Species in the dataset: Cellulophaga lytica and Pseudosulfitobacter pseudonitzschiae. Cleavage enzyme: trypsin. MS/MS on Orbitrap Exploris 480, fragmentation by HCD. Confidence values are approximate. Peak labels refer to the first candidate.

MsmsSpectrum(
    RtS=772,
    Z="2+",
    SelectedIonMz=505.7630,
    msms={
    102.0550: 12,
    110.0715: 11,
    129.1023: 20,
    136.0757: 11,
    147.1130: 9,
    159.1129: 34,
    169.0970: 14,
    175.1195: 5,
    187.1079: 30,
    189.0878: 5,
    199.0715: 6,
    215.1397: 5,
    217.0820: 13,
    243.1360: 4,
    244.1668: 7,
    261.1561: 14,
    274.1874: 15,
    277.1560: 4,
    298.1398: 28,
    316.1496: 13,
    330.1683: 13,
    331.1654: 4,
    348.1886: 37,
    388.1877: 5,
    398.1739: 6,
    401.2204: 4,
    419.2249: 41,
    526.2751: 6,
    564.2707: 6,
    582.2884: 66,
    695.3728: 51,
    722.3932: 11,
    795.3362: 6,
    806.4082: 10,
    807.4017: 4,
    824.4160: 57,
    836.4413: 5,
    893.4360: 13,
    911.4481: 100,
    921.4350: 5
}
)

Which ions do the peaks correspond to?
imm(E) 102.06, y1-18 129.10, imm(Y) 136.08, y1 147.11, a2 159.11, b2-18 169.10, b2 187.11, internal SE-28 189.09, internal SE-18 199.07, internal EL-28 215.14, internal SE 217.08, internal EL 243.14, y2 261.16, internal LY 277.16, b3-18 298.14, b3 316.15, internal SEL 330.17, y3-17 331.17, y3 348.19, y4 419.22, y5 582.29, y6 695.37, y7-18 806.41, y7 824.42, y8-18 893.44, y8 911.45

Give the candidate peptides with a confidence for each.
VSELYASNK
Match probability: 99%
Also possible: -